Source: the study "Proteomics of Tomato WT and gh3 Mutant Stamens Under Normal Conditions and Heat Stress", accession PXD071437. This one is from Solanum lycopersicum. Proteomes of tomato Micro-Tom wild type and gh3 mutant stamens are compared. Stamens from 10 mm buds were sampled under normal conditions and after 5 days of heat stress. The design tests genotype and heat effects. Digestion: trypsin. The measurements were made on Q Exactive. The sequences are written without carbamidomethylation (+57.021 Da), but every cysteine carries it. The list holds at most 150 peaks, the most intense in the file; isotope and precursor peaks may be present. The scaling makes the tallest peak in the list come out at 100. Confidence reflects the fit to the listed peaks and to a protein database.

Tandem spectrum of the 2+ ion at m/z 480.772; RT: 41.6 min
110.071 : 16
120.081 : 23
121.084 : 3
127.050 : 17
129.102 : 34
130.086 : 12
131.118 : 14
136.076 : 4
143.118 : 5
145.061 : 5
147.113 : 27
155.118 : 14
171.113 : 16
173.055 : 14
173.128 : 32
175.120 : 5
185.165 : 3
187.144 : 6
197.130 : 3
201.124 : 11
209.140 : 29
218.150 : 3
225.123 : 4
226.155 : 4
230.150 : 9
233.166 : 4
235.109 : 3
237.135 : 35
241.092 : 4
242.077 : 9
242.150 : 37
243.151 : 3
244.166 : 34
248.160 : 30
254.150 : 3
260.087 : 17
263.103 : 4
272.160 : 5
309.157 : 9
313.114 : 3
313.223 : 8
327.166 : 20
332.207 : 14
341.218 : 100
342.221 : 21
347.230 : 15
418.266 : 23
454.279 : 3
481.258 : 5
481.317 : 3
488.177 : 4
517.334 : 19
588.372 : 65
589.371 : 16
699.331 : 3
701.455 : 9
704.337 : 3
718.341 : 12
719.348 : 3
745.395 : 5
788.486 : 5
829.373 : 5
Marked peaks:
m/z 147.113: y1
m/z 248.160: y2
m/z 347.230: y3
m/z 418.266: y4
m/z 517.334: y5
m/z 588.372: y6
m/z 701.455: y7
m/z 788.486: y8
m/z 173.055: b2
m/z 260.087: b3
m/z 129.102: y1-H2O
m/z 130.086: y1-NH3
m/z 230.150: y2-H2O
m/z 242.077: b3-H2O
m/z 145.061: a2
m/z 242.150: AVA internal
m/z 254.150: SIA-H2O internal
m/z 272.160: SIA internal
m/z 341.218: AVAV internal
m/z 243.151: AVA internal+i
m/z 342.221: AVAV internal+i
m/z 589.371: y6+i
Best hit: GDSIAVAVTK
Reliability: secure, 99%
Modified residues: none; Formula: C41H73N11O15; Calculated mass: 959.5288 Da; Protein match: Methyltransferase (LOC101265541, A0A3Q7GAB7); Residues: 41-50; Organism: Solanum lycopersicum; Order not fixed by the main ion series: G1-D2